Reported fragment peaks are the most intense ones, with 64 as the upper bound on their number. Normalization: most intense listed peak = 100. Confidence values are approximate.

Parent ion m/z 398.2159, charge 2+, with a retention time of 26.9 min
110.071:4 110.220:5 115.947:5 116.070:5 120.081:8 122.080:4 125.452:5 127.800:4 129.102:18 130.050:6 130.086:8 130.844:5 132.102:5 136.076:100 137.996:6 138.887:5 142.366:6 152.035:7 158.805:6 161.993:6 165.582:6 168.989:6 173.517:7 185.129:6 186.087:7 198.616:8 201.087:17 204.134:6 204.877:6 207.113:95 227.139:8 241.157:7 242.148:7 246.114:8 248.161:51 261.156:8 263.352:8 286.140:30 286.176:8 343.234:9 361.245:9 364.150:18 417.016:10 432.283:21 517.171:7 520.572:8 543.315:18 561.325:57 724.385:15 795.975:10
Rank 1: AYEAITK [99%]
Mods: none
Elemental formula: C36H58N8O12
Calculated monoisotopic mass: 794.4174 Da
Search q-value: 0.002
Protein match: DNA-directed RNA polymerase subunit beta (rpoB, Q97NQ7)
Location: 1105-1111
Residues whose order the peaks leave open: T6-K7
Annotation:
110.071 4 ?
110.220 5 ?
115.947 5 ?
116.070 5 ?
120.081 8 ?
122.080 4 ?
125.452 5 ?
127.800 4 ?
129.102 18 y1-H2O
130.050 6 ?
130.086 8 y1-NH3
130.844 5 ?
132.102 5 ?
136.076 100 Imm-Y
137.996 6 ?
138.887 5 ?
142.366 6 ?
152.035 7 ?
158.805 6 ?
161.993 6 ?
165.582 6 ?
168.989 6 ?
173.517 7 ?
185.129 6 int AI
186.087 7 ?
198.616 8 ?
201.087 17 int EA
204.134 6 ?
204.877 6 ?
207.113 95 a2
227.139 8 ?
241.157 7 ?
242.148 7 ?
246.114 8 ?
248.161 51 y2
261.156 8 ?
263.352 8 ?
286.140 30 ?
286.176 8 int AIT
343.234 9 y3-H2O
361.245 9 y3
364.150 18 b3
417.016 10 ?
432.283 21 y4
517.171 7 ?
520.572 8 ?
543.315 18 y5-H2O
561.325 57 y5
724.385 15 y6
795.975 10 ?

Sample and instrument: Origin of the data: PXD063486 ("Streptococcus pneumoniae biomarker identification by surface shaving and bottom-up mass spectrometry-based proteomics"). Sample: Streptococcus pneumoniae. The sample: strain: CCUG 17113; material: intact cells (surface-shaved peptides); medium: Columbia agar with 5% horse blood; time: 18 h (stationary phase); extract: trypsin surface shaving; method: Orbitrap Fusion Lumos, DDA. Protein cleavage by trypsin.